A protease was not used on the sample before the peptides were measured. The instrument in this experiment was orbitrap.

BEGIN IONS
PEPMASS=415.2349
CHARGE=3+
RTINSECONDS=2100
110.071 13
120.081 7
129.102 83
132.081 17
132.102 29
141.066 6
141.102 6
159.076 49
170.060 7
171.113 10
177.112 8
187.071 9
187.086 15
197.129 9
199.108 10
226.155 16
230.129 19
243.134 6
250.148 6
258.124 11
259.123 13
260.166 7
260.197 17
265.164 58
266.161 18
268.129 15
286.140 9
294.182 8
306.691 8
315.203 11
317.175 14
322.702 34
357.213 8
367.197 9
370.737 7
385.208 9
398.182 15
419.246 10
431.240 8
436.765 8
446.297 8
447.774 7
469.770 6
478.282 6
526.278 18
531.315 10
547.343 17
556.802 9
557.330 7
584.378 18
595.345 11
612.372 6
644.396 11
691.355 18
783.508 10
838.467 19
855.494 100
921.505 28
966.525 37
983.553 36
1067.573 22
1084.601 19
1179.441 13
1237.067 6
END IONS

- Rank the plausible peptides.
  #1 RRWLKDQEL (confidence 99%)

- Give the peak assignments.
  132.102 [y1], 250.148 [b3^2], 612.372 [b4], 306.691 [b4^2], 370.737 [b5^2], 855.494 [b6], 983.553 [b7], 556.802 [b8^2], 243.134 [y2-H2O], 595.345 [b4-NH3], 838.467 [b6-NH3], 419.246 [b6-H2O^2], 966.525 [b7-NH3], 584.378 [a4], 357.213 [int(LKD)]

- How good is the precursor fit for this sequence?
  m/z calculated: 415.2350. Resulting error: -0.3 ppm.

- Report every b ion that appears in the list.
  b3, b4, b5, b6, b7 and b8.

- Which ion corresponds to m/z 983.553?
  Identity of m/z 983.553: b7 - the first 7 residues (RRWLKDQ), charge 1+.

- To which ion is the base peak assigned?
  The ion at m/z 855.494 is b6, corresponding to the first 6 residues (RRWLKD), charge 1+.